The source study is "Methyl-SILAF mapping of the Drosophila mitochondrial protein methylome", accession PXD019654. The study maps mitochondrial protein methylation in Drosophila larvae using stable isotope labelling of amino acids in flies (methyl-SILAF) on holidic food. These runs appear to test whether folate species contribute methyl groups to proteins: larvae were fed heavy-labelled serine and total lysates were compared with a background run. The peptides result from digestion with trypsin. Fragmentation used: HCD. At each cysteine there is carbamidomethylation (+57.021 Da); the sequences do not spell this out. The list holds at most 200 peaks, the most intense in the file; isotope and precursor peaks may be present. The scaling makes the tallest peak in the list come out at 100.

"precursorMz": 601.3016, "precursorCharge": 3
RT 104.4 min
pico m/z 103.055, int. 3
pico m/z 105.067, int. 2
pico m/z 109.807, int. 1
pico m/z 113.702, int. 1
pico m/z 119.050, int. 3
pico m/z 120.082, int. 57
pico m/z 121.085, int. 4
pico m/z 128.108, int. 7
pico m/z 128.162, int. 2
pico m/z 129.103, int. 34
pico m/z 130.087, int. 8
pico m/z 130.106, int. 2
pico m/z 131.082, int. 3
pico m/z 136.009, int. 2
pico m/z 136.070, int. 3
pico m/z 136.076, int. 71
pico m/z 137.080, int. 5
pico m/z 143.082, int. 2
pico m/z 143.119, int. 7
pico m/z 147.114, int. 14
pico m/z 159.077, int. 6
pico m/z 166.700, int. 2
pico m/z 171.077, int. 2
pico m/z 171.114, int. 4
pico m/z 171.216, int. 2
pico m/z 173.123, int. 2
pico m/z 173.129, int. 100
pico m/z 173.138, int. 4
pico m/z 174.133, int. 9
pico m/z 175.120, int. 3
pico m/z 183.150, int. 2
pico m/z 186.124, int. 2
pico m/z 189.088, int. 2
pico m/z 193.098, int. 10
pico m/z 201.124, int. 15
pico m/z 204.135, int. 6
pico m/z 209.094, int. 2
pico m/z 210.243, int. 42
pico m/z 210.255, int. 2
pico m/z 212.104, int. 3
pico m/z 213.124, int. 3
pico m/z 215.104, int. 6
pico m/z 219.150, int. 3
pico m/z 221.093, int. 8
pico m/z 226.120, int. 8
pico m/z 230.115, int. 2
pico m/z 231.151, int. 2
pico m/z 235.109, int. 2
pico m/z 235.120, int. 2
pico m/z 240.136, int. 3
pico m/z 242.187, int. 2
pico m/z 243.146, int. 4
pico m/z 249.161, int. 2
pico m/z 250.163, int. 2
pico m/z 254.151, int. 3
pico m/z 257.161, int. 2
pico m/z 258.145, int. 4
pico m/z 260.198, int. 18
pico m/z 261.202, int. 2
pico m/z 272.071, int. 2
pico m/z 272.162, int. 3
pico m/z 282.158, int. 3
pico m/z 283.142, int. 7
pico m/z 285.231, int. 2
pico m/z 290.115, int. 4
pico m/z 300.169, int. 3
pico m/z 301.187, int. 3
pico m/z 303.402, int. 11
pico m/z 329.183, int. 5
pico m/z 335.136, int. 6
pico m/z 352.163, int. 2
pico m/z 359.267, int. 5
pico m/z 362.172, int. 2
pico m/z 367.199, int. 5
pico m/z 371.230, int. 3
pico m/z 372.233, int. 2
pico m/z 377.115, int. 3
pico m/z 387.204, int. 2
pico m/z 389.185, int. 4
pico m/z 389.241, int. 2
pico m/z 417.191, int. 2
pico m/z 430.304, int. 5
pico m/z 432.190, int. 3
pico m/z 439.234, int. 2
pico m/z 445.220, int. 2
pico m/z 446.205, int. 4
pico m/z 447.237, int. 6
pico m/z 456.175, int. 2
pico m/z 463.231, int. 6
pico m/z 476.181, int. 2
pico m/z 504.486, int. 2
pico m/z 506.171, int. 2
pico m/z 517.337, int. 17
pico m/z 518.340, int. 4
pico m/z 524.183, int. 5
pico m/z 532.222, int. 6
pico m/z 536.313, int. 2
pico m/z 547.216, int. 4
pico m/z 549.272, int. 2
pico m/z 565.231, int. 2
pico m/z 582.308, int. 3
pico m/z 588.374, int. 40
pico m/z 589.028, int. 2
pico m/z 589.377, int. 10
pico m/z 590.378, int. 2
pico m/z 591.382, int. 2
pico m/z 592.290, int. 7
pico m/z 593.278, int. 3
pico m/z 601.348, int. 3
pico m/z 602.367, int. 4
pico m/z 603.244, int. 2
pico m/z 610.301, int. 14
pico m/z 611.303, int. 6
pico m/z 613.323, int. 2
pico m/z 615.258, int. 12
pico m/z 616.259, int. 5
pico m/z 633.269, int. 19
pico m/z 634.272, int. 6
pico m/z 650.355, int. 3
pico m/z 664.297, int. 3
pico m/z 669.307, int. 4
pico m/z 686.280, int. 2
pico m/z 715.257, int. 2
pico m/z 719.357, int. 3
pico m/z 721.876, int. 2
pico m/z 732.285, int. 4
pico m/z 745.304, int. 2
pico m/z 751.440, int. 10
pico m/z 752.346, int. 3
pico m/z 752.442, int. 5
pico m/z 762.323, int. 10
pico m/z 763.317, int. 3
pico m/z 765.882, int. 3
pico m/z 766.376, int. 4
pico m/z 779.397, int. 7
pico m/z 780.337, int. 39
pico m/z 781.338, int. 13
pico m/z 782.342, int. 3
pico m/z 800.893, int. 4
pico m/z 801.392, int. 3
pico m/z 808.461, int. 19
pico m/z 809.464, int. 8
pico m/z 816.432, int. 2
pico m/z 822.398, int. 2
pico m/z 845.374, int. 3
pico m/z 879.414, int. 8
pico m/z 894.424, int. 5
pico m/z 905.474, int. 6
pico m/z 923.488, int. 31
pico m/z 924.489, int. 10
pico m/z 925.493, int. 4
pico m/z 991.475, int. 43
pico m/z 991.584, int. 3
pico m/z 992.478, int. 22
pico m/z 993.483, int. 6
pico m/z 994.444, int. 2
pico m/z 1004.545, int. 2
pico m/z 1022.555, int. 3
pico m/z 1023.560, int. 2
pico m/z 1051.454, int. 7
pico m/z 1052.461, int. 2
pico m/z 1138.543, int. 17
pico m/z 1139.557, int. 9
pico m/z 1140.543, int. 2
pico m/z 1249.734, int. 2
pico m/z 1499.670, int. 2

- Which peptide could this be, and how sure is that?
  KQCDTFVDGYASAVLK (prob. 99%)

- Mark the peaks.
  136.076: imm. Y
120.082: imm. F
588.374: y6
780.337: b6
129.103: y1-H2O
923.488: y9
633.269: b5
808.461: y8
260.198: y2
517.337: y5
147.114: y1
781.338: b6 M+1
615.258: b5-H2O
193.098: int. GY-CO
924.489: y9 M+1
762.323: b6-H2O
589.377: y6 M+1
751.440: y7
130.087: y1-NH3
221.093: int. GY
809.464: y8 M+1
879.414: b7
1051.454: b9
143.119: int. AV-CO
532.222: b4
634.272: b5 M+1
159.077: int. AS
215.104: int. VD
905.474: y9-H2O
430.304: y4
329.183: int. ASAV
616.259: b5-H2O M+1
524.183: int. CDTF
137.080: imm. Y M+1
359.267: y3
752.442: y7 M+1
171.114: int. AV
518.340: y5 M+1
258.145: int. SAV
121.085: imm. F M+1
925.493: y9 M+2
212.104: int. ASA-H2O
240.136: b2-NH3
752.346: a6
782.342: b6 M+2
377.115: int. CDT
371.230: int. SAVL
1022.555: y10
131.082: int. AS-CO
1052.461: b9 M+1
261.202: y2 M+1
1004.545: y10-H2O
130.106: y1-H2O M+1
1023.560: y10 M+1
362.172: int. FVD
417.191: b3
242.187: y2-H2O
590.378: y6 M+2
230.115: int. ASA
257.161: b2
235.109: int. YA